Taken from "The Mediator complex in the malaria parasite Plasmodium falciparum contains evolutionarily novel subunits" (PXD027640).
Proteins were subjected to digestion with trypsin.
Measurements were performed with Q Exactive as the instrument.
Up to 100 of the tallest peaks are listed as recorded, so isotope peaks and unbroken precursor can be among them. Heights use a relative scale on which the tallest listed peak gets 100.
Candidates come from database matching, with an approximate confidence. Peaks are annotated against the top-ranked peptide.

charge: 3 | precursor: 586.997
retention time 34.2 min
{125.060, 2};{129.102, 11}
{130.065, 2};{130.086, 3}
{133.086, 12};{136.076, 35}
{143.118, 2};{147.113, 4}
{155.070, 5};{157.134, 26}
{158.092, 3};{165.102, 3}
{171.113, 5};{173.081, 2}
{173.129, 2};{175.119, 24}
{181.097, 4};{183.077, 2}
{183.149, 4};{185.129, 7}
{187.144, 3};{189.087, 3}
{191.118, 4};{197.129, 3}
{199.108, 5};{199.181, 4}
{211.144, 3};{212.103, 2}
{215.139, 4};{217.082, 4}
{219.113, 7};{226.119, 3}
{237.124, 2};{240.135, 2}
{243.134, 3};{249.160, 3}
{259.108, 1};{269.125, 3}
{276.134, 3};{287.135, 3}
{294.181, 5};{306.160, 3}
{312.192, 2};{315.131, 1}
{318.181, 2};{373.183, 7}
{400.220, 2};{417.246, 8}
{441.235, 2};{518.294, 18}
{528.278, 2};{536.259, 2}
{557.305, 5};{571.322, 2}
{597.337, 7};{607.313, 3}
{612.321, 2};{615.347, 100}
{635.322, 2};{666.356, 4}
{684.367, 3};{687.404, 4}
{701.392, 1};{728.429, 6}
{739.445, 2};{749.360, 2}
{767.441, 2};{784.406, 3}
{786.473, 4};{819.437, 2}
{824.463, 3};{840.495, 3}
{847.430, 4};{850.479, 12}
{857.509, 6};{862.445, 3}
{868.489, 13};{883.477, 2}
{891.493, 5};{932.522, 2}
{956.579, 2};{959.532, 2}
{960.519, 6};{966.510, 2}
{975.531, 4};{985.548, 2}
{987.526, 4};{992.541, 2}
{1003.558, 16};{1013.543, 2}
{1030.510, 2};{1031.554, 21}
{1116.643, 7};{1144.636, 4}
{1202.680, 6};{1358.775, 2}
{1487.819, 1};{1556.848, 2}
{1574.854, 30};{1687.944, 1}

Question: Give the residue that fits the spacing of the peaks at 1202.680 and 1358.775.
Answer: A difference of 156.095 is observed; it matches arginine (R), residue mass 156.101.

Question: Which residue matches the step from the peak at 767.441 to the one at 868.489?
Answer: A difference of 101.048 is observed; it matches threonine (T), residue mass 101.048.

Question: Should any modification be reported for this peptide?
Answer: The answer is no.

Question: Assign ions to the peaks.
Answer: [(175.119, "y1 +R"), (417.246, "y3 +IE"), (518.294, "y4 +T"), (615.347, "y5 +P"), (728.429, "y6 +L"), (891.493, "y7 +Y"), (992.541, "y8 +T"), (1202.680, "y10 +PL"), (1358.775, "y11 +R"), (1487.819, "y12 +E"), (1574.854, "y13 +S"), (1687.944, "y14 +L"), (185.129, "b2 +AL"), (557.305, "b5 +SER"), (767.441, "b7 +PL"), (868.489, "b8 +T"), (1031.554, "b9 +Y"), (1144.636, "b10 +L"), (158.092, "y1-17"), (287.135, "y2-17"), (400.220, "y3-17"), (597.337, "y5-18"), (1556.848, "y13-18"), (850.479, "b8-18"), (1013.543, "b9-18"), (157.134, "a2"), (739.445, "a7"), (840.495, "a8"), (1003.558, "a9"), (1116.643, "a10"), (171.113, "int. PT-28"), (181.097, "int. PT-18"), (183.149, "int. PL-28"), (187.144, "int. LT-28"), (189.087, "int. SE-28"), (197.129, "int. LT-18"), (199.108, "int. PT"), (211.144, "int. PL"), (215.139, "int. LT"), (217.082, "int. SE"), (243.134, "int. IE"), (294.181, "int. PLT-18"), (312.192, "int. PLT"), (373.183, "int. SER"), (441.235, "int. PTIE"), (136.076, "Imm-Y")]

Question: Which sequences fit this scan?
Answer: ALSERPLTYLPTIER
Confidence in the match: near certain, 99%

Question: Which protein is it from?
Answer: DNA helicase (PF3D7_1211700, Q8I5T4), residues 115 to 129.

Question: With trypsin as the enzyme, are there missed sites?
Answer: Missed cleavages: none.